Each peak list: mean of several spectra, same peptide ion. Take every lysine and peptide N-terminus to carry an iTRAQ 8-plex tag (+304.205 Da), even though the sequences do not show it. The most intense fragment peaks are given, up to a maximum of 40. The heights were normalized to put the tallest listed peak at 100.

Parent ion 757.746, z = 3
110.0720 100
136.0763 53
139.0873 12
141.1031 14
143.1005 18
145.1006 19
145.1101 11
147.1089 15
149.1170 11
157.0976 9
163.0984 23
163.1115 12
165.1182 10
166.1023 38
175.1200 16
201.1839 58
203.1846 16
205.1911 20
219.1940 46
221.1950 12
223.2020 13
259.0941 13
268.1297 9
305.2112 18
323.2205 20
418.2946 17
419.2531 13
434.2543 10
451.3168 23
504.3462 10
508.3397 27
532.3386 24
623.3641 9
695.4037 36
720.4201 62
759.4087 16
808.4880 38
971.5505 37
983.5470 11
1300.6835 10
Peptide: GGIYLYPSTASHPDGK, 0.99
Mods: only the fixed ones; Formula: C89[13C]14H159N25[15N]2O30; Share of listed intensity explained: 50%; Organism: Escherichia coli; Stretches of unproven order: G1-G2, P7-H12
Annotation:
110.0720 immonium H
136.0763 immonium Y
305.2112 tag ion
419.2531 b(2)
451.3168 y(1)
504.3462 a(3)
508.3397 y(2)
532.3386 b(3)
623.3641 y(3)
695.4037 b(4)
720.4201 y(4)
808.4880 b(5)
971.5505 b(6)
1300.6835 y(10)

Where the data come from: Sample organism: Escherichia coli. Fragmentation = HCD.